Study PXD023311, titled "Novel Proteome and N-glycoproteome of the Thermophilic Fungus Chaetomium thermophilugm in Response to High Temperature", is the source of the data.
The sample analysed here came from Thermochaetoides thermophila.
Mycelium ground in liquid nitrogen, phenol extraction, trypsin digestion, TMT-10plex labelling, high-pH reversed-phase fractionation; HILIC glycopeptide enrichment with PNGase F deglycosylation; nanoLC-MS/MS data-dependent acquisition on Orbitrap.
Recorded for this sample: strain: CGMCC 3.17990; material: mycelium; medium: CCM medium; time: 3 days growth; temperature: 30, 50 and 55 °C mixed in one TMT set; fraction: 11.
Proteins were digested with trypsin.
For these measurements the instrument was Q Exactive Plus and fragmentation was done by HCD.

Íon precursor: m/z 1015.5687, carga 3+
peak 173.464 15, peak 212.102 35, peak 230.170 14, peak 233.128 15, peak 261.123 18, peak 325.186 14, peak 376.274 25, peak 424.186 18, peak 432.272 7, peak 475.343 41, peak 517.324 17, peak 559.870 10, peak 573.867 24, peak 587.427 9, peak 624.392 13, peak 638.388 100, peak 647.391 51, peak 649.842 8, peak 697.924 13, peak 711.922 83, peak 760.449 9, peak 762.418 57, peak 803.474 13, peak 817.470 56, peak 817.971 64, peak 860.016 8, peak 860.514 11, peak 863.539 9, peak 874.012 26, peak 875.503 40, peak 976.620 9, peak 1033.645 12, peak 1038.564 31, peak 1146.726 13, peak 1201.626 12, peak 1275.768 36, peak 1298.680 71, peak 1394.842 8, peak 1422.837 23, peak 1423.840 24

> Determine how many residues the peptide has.
20 amino acid residues.

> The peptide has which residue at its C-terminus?
Residue: lysine (K).

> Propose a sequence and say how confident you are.
[+229.1629]-K[+229.1629]FELGLEFPNLPYYIDGDVK[+229.1629] 99%

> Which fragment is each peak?
638.39 b7++, 711.92 b8++, 1298.68 y9+, 817.97 b10++ isotope, 762.42 y5+, 817.47 b10++, 647.39 y4+, 475.34 y2+, 875.50 y6+, 1275.77 b7+, 212.10 PN internal, 1038.56 y7+, 874.01 b11++, 376.27 y1+, 573.87 b6++, 1423.84 b8+ isotope, 1422.84 b8+, 261.12 PY internal, 424.19 PYY internal, 517.32 b5++, 233.13 PY-CO internal, 325.19 PNL internal, 230.17 cleaved tag, 1146.73 b6+, 1033.65 b5+, 1201.63 y8+, 976.62 b4+, 760.45 b9++, 587.43 b1+, 863.54 b3+, 649.84 y9++, 1394.84 a8+, 432.27 b3++

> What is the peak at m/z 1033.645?
m/z 1033.645 represents b5+, namely the first 5 residues (KFELG), charge 1+.

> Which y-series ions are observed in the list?
y1, y2, y4, y5, y6, y7, y8 and y9.

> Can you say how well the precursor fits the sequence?
Calculation gives m/z 1015.5699, hence an error of -1.2 ppm.

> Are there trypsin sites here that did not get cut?
1: after K1.